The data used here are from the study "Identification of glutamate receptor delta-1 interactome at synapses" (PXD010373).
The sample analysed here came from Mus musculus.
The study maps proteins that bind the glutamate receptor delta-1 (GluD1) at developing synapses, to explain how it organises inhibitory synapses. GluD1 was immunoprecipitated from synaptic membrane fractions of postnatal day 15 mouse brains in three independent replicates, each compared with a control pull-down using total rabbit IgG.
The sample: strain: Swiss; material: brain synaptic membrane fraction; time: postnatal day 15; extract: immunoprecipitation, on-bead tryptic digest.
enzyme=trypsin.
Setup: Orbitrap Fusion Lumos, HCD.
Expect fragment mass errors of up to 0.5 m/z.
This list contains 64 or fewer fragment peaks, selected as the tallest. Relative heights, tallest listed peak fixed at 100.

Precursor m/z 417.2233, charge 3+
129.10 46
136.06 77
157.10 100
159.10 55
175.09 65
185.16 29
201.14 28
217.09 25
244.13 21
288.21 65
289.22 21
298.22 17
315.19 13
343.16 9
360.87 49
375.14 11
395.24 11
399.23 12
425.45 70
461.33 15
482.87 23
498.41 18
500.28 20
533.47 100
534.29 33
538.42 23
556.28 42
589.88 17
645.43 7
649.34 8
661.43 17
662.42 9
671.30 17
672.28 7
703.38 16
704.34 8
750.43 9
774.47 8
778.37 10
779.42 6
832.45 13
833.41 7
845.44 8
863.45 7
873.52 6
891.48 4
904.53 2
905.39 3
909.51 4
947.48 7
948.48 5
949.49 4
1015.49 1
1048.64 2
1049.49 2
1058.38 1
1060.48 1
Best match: ALTDEFRELR (high)
Cleavages seen: 7 of 9 | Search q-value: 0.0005 | From protein: Acyl-CoA (8-3)-desaturase (Fads1, Q920L1) | Organism: Mus musculus | Residues the ladder does not order: F6-E8
Annotation:
129.10 46 n/a
136.06 77 n/a
157.10 100 a2 or y1-H2O
159.10 55 n/a
175.09 65 y1
185.16 29 b2
201.14 28 b4++
217.09 25 n/a
244.13 21 n/a
288.21 65 y2
289.22 21 n/a
298.22 17 n/a
315.19 13 n/a
343.16 9 n/a
360.87 49 y5++
375.14 11 n/a
395.24 11 n/a
399.23 12 y3-H2O
425.45 70 y6++
461.33 15 n/a
482.87 23 y7++
498.41 18 n/a
500.28 20 n/a
533.47 100 y8++
534.29 33 n/a
538.42 23 b9++
556.28 42 y4-NH3
589.88 17 y9++
645.43 7 n/a
649.34 8 n/a
661.43 17 n/a
662.42 9 n/a
671.30 17 n/a
672.28 7 n/a
703.38 16 y5-NH3
704.34 8 y5-NH3 isotope
750.43 9 n/a
774.47 8 n/a
778.37 10 n/a
779.42 6 n/a
832.45 13 y6-NH3
833.41 7 n/a
845.44 8 n/a
863.45 7 n/a
873.52 6 n/a
891.48 4 n/a
904.53 2 n/a
905.39 3 n/a
909.51 4 n/a
947.48 7 y7-NH3
948.48 5 y7-NH3 isotope
949.49 4 n/a
1015.49 1 n/a
1048.64 2 n/a
1049.49 2 n/a
1058.38 1 n/a
1060.48 1 n/a